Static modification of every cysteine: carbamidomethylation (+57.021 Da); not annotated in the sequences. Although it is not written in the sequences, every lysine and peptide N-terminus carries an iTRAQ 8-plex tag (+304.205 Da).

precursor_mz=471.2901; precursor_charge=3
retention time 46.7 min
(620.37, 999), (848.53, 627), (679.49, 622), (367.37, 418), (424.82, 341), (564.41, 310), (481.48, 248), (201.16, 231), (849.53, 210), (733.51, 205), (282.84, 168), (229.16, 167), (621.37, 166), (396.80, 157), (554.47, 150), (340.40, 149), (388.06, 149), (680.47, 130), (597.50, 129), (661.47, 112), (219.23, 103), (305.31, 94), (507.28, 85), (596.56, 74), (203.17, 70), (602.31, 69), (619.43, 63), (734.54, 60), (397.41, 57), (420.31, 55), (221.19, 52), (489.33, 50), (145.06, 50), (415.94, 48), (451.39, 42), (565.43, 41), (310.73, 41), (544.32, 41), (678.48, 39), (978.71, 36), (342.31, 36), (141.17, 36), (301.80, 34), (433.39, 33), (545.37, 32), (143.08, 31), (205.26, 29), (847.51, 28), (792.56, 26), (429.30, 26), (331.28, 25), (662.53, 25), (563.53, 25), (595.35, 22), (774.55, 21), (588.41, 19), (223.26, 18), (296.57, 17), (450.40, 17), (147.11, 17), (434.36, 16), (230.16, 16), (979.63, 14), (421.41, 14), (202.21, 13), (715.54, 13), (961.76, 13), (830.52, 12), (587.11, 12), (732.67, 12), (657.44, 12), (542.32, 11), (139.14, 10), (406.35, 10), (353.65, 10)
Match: DSILDIK, probability 0.45; alternatively DSLIDLK, probability 0.45; alternatively DSLLDIK, probability 0.10
Leucine and isoleucine cannot be told apart here.
Precursor neutral mass: 1410.848 Da
Fragment ions (first sequence): y2^2 (282.84), y3^2 (340.40), b4^2 (367.37), y4^2 (396.80), b1 (420.31), b1 isotope (421.41), b5^2 (424.82), y1-H2O (433.39), y1 (451.39), b6^2 (481.48), b2-H2O (489.33), b2 (507.28), y2 (564.41), y2 isotope (565.43), b3-H2O (602.31), b3 (620.37), b3 isotope (621.37), y3-H2O (661.47), y3 (679.49), y3 isotope (680.47), b4 (733.51), b4 isotope (734.54), y4-H2O (774.55), y4 (792.56), b5 (848.53), b5 isotope (849.53)

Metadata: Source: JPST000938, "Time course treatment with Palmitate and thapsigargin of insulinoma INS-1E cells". The sample is from Rattus rattus. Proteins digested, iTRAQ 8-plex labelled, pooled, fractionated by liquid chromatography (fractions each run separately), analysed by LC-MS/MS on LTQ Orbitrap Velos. The peptides come from proteins digested with trypsin. Measured on LTQ Orbitrap Velos (CID). Fragment m/z values are accurate only to about 0.5.